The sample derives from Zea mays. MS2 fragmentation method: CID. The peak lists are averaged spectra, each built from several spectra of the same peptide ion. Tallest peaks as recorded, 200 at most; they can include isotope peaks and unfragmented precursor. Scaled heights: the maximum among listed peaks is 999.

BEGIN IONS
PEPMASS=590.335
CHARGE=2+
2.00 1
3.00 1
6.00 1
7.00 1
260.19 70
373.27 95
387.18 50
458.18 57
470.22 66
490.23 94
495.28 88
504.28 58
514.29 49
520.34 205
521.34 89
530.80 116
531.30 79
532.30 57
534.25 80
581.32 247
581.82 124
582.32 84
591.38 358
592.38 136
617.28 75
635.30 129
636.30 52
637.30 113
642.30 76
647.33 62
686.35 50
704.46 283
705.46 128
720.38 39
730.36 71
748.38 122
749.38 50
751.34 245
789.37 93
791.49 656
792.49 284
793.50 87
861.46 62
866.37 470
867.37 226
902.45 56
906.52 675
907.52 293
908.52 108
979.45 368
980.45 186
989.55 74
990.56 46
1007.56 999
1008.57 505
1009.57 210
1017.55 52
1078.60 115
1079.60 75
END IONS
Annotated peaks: y9 = 1007.56, y8 = 906.52, y7 = 791.49, y9 13C = 1008.57, y8 13C = 907.52, y7 13C = 792.49, y6 = 704.46, parent-H2O 2+ = 581.32, y9 13C2 = 1009.57, y4 = 520.34, y6 13C = 705.46, parent-H2O 2+ 13C = 581.82, y10-H2O 2+ = 530.80, y10 = 1078.60, y8 13C2 = 908.52, y3 = 373.27, b8-H2O = 789.37, y4 13C = 521.34, y9-H2O 2+ = 495.28, y7 13C2 = 793.50, parent-H2O 2+ 13C2 = 582.32, y10-H2O 2+ 13C = 531.30, b7-H2O = 642.30, y10 13C = 1079.60, y9-H2O = 989.55, y2 = 260.19, y9 2+ = 504.28, b5-H2O = 458.18, b9-H2O = 902.45, int DSLA = 387.18, y9-H2O 13C = 990.56
Possible sequences:
* TATDSLAFLLK (prob. 99%)
Molecular formula: C54H90N12O17
Calculated mass: 1178.6547 Da
Explained intensity: 66%